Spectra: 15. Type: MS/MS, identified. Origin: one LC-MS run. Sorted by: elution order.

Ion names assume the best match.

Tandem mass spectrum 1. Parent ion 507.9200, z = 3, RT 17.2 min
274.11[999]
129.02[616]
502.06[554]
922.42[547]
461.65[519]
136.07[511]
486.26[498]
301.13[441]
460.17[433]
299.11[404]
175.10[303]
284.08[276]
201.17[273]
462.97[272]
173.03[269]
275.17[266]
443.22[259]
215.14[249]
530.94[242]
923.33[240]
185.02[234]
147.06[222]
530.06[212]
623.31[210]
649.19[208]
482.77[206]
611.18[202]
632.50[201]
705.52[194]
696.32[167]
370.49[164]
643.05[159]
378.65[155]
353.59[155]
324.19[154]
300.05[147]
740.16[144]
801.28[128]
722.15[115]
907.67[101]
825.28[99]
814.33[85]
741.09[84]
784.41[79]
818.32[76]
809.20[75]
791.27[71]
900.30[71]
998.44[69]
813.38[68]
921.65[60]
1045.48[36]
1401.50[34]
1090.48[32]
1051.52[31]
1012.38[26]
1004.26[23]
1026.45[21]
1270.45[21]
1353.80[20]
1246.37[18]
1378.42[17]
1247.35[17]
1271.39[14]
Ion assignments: 175.10 y1 | 274.11 y2 | 460.17 y4 | 299.11 y5++ | 696.32 y6 | 825.28 y7 | 922.42 y8 | 461.65 y8++ | 530.06 y9++ | 201.17 b2 | 301.13 b5++ | 378.65 b10+++ | 443.22 y4-NH3 | 173.03 a2 | 502.06 prec-H2O+++ | 136.07 immonium Y | 923.33 y8 isotope
Assignment: EAVYHPEVHADVR
Conf.: almost certain

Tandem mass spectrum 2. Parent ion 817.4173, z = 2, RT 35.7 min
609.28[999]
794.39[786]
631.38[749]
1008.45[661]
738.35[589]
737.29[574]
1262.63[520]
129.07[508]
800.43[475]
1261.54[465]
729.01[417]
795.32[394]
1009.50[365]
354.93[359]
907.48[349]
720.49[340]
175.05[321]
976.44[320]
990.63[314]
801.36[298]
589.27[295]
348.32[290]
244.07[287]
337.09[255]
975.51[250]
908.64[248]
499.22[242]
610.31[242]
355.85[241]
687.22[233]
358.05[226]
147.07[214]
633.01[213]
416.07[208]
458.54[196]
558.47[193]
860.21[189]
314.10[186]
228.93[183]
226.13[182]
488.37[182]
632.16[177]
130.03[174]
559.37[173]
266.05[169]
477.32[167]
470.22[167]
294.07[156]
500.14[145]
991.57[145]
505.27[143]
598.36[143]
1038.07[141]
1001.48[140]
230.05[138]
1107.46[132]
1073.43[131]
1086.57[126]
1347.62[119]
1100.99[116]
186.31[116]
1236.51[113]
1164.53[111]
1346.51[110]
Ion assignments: 175.05 y1 | 609.28 y5 | 737.29 y6 | 794.39 y7 | 907.48 y8 | 1008.45 y9 | 1107.46 y10 | 1164.53 y11 | 1261.54 y12 | 631.38 y12++ | 129.07 b2 | 244.07 b3 | 470.22 b5 | 226.13 b3-H2O | 499.22 a6 | 610.31 y5 isotope | 795.32 y7 isotope | 908.64 y8 isotope | 1009.50 y9 isotope
Assignment: AGDEPGVTLGQPHLSR
Conf.: almost certain

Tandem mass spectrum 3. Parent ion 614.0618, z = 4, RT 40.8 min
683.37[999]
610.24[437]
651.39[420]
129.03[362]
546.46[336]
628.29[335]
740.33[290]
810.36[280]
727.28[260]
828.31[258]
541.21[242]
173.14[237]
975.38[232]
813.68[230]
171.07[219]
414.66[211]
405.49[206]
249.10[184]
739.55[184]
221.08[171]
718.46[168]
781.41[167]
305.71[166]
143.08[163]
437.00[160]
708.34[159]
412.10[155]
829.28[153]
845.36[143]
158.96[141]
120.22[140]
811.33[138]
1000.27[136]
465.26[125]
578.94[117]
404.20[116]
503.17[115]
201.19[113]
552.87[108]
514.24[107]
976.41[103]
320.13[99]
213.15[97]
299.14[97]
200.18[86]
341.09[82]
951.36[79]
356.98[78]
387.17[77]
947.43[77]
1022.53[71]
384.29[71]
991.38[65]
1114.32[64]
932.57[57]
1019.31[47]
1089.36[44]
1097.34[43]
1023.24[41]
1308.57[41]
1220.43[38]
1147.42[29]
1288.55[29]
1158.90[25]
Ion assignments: 1308.57 y12 | 437.00 y12+++ | 683.37 y13++ | 740.33 y14++ | 813.68 y15++ | 341.09 b3 | 171.07 b3++ | 412.10 b4 | 541.21 b5 | 628.29 b6 | 727.28 b7 | 828.31 b8 | 414.66 b8++ | 975.38 b9 | 610.24 b6-H2O | 810.36 b8-H2O | 947.43 a9 | 129.03 a1 or y1-H2O | 829.28 b8 isotope | 976.41 b9 isotope
Assignment: RLAAESVTFIGPDTHAIHAM[+15.9949]GDK
Conf.: highly likely

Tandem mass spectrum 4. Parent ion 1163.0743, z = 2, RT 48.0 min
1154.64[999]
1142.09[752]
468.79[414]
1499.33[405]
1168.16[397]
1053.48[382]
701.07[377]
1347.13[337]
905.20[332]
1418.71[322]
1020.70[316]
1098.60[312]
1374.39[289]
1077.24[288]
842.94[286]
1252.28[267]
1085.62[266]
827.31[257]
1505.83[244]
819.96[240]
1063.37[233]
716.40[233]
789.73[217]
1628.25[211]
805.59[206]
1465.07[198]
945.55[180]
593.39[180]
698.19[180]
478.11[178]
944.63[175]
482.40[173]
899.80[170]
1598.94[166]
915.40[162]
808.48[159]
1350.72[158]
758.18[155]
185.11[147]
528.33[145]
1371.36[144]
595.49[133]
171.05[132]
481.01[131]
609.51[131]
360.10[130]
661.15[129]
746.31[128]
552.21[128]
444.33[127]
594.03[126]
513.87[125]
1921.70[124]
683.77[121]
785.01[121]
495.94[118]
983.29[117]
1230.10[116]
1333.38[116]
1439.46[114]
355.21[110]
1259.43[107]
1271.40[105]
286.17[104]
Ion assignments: 698.19 y7 | 1085.62 y10 | 1271.40 y12 | 899.80 y17++ | 528.33 b5 | 983.29 b9 | 1077.24 b20++ | 286.17 y3 or b3 | 827.31 y8 or b8 | 1020.70 y19++ or b19++
Assignment: TLAEINANRADAEEEAANRIPG
Conf.: highly likely

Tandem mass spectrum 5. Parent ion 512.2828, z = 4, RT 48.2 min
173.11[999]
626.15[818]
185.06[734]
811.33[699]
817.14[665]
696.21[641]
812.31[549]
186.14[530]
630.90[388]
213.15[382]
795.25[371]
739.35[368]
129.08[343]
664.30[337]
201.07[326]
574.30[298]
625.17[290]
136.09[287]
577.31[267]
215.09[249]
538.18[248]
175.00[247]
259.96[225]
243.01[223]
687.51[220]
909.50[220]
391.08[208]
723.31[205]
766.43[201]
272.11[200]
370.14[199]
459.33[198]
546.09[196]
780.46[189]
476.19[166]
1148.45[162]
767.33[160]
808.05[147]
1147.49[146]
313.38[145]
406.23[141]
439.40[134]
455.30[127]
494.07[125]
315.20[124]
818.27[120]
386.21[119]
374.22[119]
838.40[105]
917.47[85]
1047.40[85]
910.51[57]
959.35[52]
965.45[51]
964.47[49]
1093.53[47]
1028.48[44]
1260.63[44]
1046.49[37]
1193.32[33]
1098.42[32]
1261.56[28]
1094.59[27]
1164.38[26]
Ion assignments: 175.00 y1 | 546.09 y4 | 917.47 y7 | 459.33 y7++ | 1046.49 y8 | 1147.49 y9 | 1260.63 y10 | 630.90 y10++ | 723.31 y12++ | 766.43 y13++ | 817.14 y14++ | 201.07 b2 | 315.20 b3 | 1028.48 y8-H2O | 808.05 y14-H2O++ | 173.11 a2 | 574.30 y9++ or a6 | 1261.56 y10 isotope
Assignment: SLNVTSALITEKDKELER
Conf.: almost certain

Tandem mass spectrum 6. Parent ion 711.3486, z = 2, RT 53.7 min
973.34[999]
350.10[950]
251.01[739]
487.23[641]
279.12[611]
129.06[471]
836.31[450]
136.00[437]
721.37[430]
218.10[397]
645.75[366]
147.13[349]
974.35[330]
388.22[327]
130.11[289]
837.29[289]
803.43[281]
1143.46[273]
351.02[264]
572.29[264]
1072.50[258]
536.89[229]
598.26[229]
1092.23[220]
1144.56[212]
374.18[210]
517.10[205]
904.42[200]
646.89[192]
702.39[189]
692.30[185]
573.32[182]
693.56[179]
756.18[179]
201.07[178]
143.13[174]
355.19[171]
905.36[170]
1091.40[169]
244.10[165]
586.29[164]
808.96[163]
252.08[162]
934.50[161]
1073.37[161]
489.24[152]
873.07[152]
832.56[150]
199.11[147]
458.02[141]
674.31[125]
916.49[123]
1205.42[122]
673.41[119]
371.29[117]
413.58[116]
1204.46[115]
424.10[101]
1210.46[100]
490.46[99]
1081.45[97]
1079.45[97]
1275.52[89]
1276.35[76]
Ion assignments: 147.13 y1 | 218.10 y2 | 388.22 y4 | 721.37 y7 | 836.31 y8 | 973.34 y9 | 487.23 y9++ | 1072.50 y10 | 536.89 y10++ | 1143.46 y11 | 572.29 y11++ | 645.75 y12++ | 279.12 b2 | 350.10 b3 | 586.29 b5 | 1091.40 b10 | 1204.46 b11 | 1275.52 b12 | 129.06 y1-H2O | 201.07 y2-NH3 | 251.01 a2 | 702.39 prec-H2O++ | 351.02 b3 isotope | 837.29 y8 isotope | 974.35 y9 isotope | 1144.56 y11 isotope | 1276.35 b12 isotope
Assignment: MFAVHDGFEGLAK
Conf.: almost certain

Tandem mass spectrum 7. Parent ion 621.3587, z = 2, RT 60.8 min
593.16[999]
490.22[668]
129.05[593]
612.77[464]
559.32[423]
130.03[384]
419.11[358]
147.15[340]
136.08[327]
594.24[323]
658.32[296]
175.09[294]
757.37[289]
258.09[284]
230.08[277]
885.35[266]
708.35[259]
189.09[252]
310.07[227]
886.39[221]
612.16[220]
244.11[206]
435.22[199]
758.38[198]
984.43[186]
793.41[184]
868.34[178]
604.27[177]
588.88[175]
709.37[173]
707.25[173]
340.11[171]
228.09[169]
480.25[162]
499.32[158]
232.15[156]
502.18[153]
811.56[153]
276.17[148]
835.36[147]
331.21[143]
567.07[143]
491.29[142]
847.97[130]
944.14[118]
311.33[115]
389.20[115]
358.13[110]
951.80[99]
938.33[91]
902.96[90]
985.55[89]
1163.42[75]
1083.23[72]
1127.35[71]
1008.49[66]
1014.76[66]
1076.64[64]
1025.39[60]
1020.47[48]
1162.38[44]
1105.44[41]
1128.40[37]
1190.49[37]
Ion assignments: 147.15 y1 | 276.17 y2 | 389.20 y3 | 502.18 y4 | 559.32 y5 | 658.32 y6 | 757.37 y7 | 885.35 y8 | 984.43 y9 | 258.09 b2 | 129.05 y1-H2O | 868.34 y8-NH3 | 340.11 b3-NH3 | 567.07 b5-NH3 | 835.36 b8-H2O | 230.08 a2 | 612.16 prec-H2O++ | 985.55 y9 isotope
Assignment: QEVQVVGLLEK
Conf.: almost certain

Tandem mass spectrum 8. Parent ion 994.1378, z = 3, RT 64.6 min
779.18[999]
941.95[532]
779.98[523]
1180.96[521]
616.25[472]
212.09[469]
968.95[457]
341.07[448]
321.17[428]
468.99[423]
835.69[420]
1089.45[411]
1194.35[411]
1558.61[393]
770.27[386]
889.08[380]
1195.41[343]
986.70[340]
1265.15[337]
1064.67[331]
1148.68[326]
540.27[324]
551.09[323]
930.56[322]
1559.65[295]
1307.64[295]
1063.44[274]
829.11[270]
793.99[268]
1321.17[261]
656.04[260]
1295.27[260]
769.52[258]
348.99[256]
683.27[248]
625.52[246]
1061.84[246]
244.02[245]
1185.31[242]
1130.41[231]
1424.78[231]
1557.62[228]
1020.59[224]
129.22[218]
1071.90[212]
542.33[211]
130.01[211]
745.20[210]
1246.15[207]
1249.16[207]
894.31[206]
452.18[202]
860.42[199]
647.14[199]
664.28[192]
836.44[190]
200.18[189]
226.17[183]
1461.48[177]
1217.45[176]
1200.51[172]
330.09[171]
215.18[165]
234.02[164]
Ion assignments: 234.02 y2 | 321.17 y3 | 616.25 y6 | 745.20 y7 | 1089.45 y10 | 1217.45 y11 | 1557.62 y14 | 779.18 y14++ | 835.69 y15++ | 542.33 b10++ | 1200.51 y11-NH3 | 215.18 a2 | 1061.84 b19++ or y19-H2O++
Assignment: LEGDDVNPENQVIPNEQTENEPVVSSK
Conf.: highly likely

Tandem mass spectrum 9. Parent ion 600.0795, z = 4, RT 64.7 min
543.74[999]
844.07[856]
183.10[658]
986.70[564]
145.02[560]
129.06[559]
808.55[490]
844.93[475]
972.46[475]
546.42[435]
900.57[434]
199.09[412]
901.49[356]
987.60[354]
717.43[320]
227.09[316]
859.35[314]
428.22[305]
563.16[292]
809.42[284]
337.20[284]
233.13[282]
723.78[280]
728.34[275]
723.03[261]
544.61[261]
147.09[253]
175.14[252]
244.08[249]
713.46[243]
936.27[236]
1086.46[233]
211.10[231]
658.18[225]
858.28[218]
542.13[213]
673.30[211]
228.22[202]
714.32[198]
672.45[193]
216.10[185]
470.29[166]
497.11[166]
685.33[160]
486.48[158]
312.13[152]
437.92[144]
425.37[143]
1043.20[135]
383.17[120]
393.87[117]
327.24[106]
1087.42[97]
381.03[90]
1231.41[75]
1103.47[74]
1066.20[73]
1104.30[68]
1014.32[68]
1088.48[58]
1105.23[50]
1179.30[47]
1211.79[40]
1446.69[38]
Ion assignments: 147.09 y1 | 673.30 y5 | 337.20 y5++ | 1103.47 y9 | 1231.41 y10 | 723.78 y12++ | 808.55 y14++ | 844.07 y15++ | 563.16 y15+++ | 900.57 y16++ | 936.27 y17++ | 986.70 y18++ | 658.18 y18+++ | 1043.20 y19++ | 728.34 y20+++ | 145.02 b2 | 216.10 b3 | 713.46 b21+++ | 129.06 y1-H2O | 1086.46 y9-NH3 | 1087.42 y9-NH3 isotope
Assignment: SGAPITALAGLTLKEGEDQREIK
Conf.: almost certain

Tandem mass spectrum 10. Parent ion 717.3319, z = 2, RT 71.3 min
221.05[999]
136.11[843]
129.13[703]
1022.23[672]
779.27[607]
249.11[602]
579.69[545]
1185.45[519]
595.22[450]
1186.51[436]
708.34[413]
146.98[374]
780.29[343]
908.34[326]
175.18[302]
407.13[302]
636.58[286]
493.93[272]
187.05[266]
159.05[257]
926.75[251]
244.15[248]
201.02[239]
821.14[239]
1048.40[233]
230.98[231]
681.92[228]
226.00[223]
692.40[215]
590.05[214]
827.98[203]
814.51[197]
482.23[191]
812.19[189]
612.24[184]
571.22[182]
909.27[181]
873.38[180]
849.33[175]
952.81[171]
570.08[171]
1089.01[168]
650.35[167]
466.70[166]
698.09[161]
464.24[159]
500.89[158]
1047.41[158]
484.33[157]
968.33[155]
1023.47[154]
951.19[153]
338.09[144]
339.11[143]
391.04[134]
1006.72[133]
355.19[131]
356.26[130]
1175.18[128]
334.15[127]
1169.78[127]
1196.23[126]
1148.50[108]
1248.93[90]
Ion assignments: 175.18 y1 | 464.24 y4 | 595.22 y5 | 779.27 y7 | 908.34 y8 | 1022.23 y9 | 1185.45 y10 | 249.11 b2 | 230.98 b2-H2O | 221.05 a2 | 136.11 immonium Y | 780.29 y7 isotope | 909.27 y8 isotope | 1186.51 y10 isotope
Assignment: TFYNEAIMSAMR
Conf.: almost certain

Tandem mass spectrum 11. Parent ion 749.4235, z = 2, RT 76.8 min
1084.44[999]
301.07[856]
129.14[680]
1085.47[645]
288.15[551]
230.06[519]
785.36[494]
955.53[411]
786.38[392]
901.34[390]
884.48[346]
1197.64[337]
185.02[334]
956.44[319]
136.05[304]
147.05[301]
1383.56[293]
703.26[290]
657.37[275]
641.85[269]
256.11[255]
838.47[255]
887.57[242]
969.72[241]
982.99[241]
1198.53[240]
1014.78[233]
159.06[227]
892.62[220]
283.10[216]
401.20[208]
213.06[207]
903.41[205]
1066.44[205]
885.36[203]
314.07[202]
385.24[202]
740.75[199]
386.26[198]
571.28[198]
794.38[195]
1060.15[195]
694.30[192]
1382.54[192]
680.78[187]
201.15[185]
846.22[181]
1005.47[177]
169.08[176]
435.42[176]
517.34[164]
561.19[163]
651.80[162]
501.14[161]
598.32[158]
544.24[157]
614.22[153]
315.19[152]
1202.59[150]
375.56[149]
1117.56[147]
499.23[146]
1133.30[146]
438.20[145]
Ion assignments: 288.15 y2 | 401.20 y3 | 657.37 y5 | 785.36 y6 | 884.48 y7 | 955.53 y8 | 1084.44 y9 | 1197.64 y10 | 159.06 b2 | 230.06 b3 | 301.07 b4 | 614.22 b7 | 213.06 b3-NH3 | 283.10 b4-H2O | 885.36 y7 isotope | 956.44 y8 isotope | 1085.47 y9 isotope | 1198.53 y10 isotope
Assignment: SAAAIEAVQQQLRL
Conf.: almost certain

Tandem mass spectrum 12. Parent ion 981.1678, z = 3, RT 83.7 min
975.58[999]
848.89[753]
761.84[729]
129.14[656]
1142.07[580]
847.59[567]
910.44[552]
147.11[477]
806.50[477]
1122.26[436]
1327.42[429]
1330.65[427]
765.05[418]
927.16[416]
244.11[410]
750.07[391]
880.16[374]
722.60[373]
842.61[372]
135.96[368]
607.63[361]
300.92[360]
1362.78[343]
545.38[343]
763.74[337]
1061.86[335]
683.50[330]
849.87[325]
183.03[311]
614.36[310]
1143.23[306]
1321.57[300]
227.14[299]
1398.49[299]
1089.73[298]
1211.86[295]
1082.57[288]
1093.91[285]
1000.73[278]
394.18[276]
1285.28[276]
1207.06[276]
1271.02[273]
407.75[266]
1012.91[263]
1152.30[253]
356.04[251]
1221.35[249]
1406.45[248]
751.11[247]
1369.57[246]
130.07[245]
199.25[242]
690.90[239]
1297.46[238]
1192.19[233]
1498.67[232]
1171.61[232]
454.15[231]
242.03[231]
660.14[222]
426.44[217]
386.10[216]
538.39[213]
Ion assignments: 147.11 y1 | 407.75 y7++ | 1089.73 y9 | 545.38 y9++ | 1330.65 y11 | 722.60 y12++ | 1093.91 y19++ | 1207.06 y21++ | 1498.67 b13 | 750.07 b13++ | 806.50 b14++ | 927.16 b16++ | 1000.73 b17++ | 1271.02 b21++ | 847.59 b21+++ | 1327.42 b22++ | 1362.78 b23++ | 1398.49 b24++ | 129.14 y1-H2O | 356.04 b3-H2O | 683.50 b12-H2O++ | 975.58 prec-H2O+++
Assignment: [+42.0106]-MLSRPKPGESEEDLLQFQHQFLAAK
Conf.: almost certain

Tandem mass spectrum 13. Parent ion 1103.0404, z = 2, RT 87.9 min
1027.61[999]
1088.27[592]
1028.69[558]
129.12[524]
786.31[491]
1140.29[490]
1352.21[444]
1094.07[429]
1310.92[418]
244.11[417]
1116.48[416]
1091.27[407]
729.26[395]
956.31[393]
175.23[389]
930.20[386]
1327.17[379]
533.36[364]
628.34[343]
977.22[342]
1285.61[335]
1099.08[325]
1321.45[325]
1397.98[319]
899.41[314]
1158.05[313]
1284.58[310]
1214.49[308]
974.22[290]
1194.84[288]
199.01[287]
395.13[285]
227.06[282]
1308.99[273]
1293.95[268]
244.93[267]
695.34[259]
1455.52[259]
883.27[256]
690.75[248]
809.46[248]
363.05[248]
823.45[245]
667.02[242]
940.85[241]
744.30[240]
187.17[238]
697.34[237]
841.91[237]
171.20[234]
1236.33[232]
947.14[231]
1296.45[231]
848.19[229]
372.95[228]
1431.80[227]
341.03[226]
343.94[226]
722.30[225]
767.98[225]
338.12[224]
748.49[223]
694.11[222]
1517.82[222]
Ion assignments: 175.23 y1 | 363.05 y3 | 533.36 y5 | 729.26 y7 | 786.31 y8 | 899.41 y9 | 1027.61 y10 | 1140.29 y11 | 1284.58 y13 | 1431.80 y14 | 1094.07 prec-H2O++ | 1028.69 y10 isotope
Assignment: GNPESDSSFSGIQLGPVGLTSR
Conf.: highly likely

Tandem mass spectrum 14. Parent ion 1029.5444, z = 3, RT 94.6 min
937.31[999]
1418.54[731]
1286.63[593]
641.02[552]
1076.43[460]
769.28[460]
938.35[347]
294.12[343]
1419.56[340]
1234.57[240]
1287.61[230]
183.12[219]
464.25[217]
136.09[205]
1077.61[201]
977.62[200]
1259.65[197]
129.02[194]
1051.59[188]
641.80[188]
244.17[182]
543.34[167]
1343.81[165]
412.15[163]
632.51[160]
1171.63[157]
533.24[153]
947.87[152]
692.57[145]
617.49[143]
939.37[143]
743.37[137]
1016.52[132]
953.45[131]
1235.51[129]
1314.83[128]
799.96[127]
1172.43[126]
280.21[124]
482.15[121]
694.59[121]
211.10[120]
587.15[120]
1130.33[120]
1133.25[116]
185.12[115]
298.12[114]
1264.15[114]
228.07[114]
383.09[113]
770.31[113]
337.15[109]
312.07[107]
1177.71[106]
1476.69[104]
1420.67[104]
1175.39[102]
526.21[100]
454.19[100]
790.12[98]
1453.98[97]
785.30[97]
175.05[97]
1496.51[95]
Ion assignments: 244.17 y2 | 412.15 y4 | 543.34 y5 | 769.28 y7 | 937.31 y9 | 1234.57 y12 | 1418.54 y14 | 641.02 b6 | 1076.43 b10 | 587.15 b11++ | 1286.63 b12 | 692.57 b13++ | 129.02 y1-H2O | 298.12 y3-NH3 or b3-H2O | 526.21 b5-H2O or y5-NH3 | 770.31 y7 isotope | 938.35 y9 isotope | 1077.61 b10 isotope | 1235.51 y12 isotope | 1287.61 b12 isotope | 1419.56 y14 isotope
Assignment: ESVEVPHQAVPIPITAPSPSIPAPEMPAPK
Conf.: almost certain

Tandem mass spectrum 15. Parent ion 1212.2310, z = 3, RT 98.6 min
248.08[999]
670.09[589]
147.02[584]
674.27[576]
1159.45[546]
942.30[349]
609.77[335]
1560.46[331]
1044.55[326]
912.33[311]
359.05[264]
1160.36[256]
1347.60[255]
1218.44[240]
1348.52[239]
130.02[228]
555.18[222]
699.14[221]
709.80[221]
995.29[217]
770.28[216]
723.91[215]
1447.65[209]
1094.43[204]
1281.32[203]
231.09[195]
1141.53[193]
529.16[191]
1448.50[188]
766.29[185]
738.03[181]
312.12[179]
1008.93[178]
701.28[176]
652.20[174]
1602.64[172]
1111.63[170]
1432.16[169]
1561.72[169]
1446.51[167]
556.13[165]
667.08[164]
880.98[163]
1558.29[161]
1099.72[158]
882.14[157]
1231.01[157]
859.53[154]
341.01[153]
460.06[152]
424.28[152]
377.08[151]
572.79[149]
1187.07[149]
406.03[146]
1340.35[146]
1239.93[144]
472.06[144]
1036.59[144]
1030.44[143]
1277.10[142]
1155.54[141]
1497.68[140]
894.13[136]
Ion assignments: 147.02 y1 | 248.08 y2 | 377.08 y3 | 1159.45 y10 | 699.14 b7 | 770.28 b8 | 942.30 b10 | 1218.44 b12 | 609.77 b12++ | 1347.60 b13 | 674.27 b13++ | 1446.51 b14 | 723.91 b14++ | 880.98 b17++ | 1008.93 b20++ | 1044.55 b21++ | 130.02 y1-NH3 | 231.09 y2-NH3 | 359.05 y3-H2O | 701.28 y6-H2O | 1141.53 y10-H2O | 472.06 y4-H2O or b10++ | 1160.36 y10 isotope | 1348.52 b13 isotope
Assignment: VGGNRQSAGDFEEVLNSAANASATEPLTENDLETQ
Conf.: highly likely

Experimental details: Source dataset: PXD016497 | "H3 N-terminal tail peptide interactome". Organism(s): Xenopus laevis. Streptavidin beads carrying biotinylated H3.3 tail peptides incubated with interphase or mitotic egg extracts, washed, on-bead trypsin/LysC digestion, C18 StageTip desalting; RSLCnano nanoLC coupled to an Orbitrap Fusion Tribrid; Sequest HF search (Proteome Discoverer). Sample details: material: egg extract; extract: biotinylated H3.3 N-terminal tail peptide pull-down, streptavidin beads. The digest was prepared with trypsin. Acquired with HCD fragmentation. Fragment m/z values are accurate only to about 0.5.